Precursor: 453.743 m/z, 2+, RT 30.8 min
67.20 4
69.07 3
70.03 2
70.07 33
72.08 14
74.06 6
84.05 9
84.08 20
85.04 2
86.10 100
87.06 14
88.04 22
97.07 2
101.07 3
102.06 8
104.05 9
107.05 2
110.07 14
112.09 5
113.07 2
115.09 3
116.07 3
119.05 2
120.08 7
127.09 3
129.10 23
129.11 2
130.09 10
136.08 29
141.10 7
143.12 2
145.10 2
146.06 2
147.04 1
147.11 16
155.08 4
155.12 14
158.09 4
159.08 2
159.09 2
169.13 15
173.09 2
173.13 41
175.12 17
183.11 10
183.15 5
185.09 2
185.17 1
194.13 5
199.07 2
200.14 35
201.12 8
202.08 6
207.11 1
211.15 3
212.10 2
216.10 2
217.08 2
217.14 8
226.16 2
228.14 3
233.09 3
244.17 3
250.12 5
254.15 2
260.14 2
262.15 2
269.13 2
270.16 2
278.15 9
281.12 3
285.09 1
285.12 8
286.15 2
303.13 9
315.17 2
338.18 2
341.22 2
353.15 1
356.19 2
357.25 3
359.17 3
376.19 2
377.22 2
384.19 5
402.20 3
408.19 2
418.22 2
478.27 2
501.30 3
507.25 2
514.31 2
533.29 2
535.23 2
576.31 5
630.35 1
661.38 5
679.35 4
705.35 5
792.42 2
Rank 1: NISNTVMK
Estimated confidence: 99%
Mods: none
Calculated monoisotopic mass: 905.4641 Da
Share of listed intensity explained: 41%
Bonds covered: 6 of 7
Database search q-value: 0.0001
Source protein: Heat shock 70 kDa protein 14 (HSPA14, Q0VDF9)
Location: 59-66
Precursor neutral mass: 905.471 Da
Fragment ions: 72.08 -> imm V | 74.06 -> imm T | 84.08 -> imm K-NH3 | 86.10 -> imm L/I | 87.06 -> a1+ | 104.05 -> imm M | 129.10 -> y1-H2O+ | 130.09 -> y1-NH3+ | 147.11 -> y1+ | 200.14 -> a2+ | 228.14 -> b2+ | 260.14 -> y2-H2O+ | 278.15 -> y2+ | 285.12 -> int SNT-H2O | 303.13 -> int SNT | 315.17 -> b3+ | 377.22 -> y3+ | 402.20 -> int SNTV | 478.27 -> y4+ | 679.35 -> y6+

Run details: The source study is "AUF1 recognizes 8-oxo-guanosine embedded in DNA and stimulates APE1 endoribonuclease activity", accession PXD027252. The biological material was derived from Homo sapiens. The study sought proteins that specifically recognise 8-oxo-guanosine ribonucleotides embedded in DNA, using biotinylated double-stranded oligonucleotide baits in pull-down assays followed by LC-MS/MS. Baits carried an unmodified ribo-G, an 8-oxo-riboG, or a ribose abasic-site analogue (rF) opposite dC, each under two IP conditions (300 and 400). Peptides were generated by digestion with trypsin. Measured on Q Exactive (HCD).